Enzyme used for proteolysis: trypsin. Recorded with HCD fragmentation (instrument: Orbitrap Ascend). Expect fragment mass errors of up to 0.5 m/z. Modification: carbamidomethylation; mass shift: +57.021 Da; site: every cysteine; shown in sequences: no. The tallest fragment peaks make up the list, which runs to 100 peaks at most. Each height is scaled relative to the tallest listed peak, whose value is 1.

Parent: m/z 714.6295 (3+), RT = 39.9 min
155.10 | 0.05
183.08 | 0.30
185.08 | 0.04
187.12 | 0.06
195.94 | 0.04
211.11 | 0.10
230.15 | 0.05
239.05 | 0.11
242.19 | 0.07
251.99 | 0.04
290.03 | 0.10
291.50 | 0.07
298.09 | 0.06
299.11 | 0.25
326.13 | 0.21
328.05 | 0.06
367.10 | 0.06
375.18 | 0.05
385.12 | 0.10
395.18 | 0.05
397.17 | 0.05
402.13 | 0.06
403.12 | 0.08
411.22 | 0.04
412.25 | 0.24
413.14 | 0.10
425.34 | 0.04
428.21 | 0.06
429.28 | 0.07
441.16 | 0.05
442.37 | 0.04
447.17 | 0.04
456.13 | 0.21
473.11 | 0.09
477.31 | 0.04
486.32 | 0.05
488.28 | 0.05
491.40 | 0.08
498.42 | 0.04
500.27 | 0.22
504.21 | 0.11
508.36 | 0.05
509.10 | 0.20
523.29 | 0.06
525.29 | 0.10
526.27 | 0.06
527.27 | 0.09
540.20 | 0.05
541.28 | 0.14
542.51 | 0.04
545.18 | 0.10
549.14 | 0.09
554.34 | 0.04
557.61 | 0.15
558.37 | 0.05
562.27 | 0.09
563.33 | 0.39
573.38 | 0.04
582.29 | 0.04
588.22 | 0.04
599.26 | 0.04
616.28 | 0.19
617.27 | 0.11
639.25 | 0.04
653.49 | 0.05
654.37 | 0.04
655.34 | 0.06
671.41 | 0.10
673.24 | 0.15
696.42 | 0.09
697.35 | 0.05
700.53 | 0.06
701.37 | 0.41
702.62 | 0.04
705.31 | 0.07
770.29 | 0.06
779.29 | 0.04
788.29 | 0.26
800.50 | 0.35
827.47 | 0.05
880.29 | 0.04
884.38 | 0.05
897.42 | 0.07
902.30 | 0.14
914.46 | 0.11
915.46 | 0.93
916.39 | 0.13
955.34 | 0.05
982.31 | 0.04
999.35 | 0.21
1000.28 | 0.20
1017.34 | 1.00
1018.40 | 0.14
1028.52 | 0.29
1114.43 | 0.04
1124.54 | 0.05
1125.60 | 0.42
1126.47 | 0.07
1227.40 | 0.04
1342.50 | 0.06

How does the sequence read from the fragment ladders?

The precursor sits at m/z 714.6295 with charge 3+, so the neutral mass is 2140.867 Da.

We read the y series from the C-terminus, starting from water plus a proton (19.018):
y 155.10: +136.08 = residues not identified by this step
y 242.19: +87.09 = S
y 299.11: +56.92 = G
y 412.25: +113.14 = L/I
y 541.28: +129.03 = E
y 701.37: +160.09 = C(+57.02)
y 800.50: +99.13 = V
y 915.46: +114.96 = D
y 1028.52: +113.06 = L/I
y 1125.60: +97.08 = P
Last y ion to whole peptide (MH+): 1016.27 = residues not identified by this step

b series, N-terminal end first, starting from the mass of a proton (1.007):
b2 239.05: +238.04 = possibly H + T (order not shown)
b4 456.13: +217.08 = possibly C(+57.02) + G (order not shown)
b5 616.28: +160.15 = C(+57.02)
b6 673.24: +56.96 = G
b7 788.29: +115.05 = D
b8 902.30: +114.01 = N
b9 1017.34: +115.04 = D
b10 1114.43: +97.09 = P
b11 1227.40: +112.97 = L/I
b12 1342.50: +115.10 = D

What the steps support is [gap 238.04][gap 217.08]CGDNDPLDVCELGS[gap 136.08]; they leave the rest open. Leu and Ile weigh the same, so both are written L.

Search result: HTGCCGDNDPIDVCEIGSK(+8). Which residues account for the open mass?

238.04 = HT (calculated 238.107)
217.08 = GC(cam) (calculated 217.052)
136.08 = K(+8) (calculated 136.109)
The peptide's calculated mass is 2140.870 Da.

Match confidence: 99%
Ion assignments: y(1) = 155.10, a(2) = 211.11, b(2) = 239.05, y(2) = 242.19, y(3) = 299.11, y(4) = 412.25, a(4) = 428.21, b(4) = 456.13, b(9)-H2O 2+ = 500.27, b(9) 2+ = 509.10, y(5)-H2O = 523.29, y(5) = 541.28, b(10) 2+ = 557.61, y(10) 2+ = 563.33, a(5) = 588.22, b(5) = 616.28, b(6) = 673.24, y(6) = 701.37, b(7)-H2O = 770.29, b(7) = 788.29, y(7) = 800.50, b(8)-H2O = 884.38, y(8)-H2O = 897.42, b(8) = 902.30, y(8) = 915.46, y(8) iso1 = 916.39, b(9)-H2O = 999.35, b(9) = 1017.34, b(9) iso1 = 1018.40, y(9) = 1028.52, b(10) = 1114.43, y(10) = 1125.60, y(10) iso1 = 1126.47, b(11) = 1227.40, b(12) = 1342.50